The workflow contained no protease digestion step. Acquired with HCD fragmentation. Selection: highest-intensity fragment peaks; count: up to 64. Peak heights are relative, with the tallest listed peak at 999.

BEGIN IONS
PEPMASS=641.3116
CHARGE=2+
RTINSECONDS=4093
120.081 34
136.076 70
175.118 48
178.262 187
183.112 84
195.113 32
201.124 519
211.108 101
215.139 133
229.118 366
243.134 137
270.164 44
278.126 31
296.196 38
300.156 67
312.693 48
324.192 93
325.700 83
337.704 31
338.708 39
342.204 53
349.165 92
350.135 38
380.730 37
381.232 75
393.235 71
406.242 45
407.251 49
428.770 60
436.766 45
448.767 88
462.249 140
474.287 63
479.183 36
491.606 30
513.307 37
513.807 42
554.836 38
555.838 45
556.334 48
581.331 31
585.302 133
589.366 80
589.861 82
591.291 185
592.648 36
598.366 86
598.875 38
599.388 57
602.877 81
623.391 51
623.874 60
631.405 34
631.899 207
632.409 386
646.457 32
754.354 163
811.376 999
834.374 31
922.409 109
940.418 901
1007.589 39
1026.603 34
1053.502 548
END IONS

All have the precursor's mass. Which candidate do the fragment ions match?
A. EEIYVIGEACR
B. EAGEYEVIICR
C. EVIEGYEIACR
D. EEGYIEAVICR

C, that is, EVIEGYEIACR. How many b and y ions does each candidate match? 3 for A, 2 for B, 11 for C and 3 for D.

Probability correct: 99%
Peak annotations:
136.076	immonium Y
175.118	y_1
201.124	a_2
211.108	b_2-H2O
215.139	IE-CO internal
229.118	b_2
243.134	IE internal
278.126	y_2
300.156	IEG internal
324.192	b_3-H2O
342.204	b_3
349.165	y_3
350.135	EGY internal
462.249	y_4
591.291	y_5
754.354	y_6
811.376	y_7
922.409	y_8-H2O
940.418	y_8
1053.502	y_9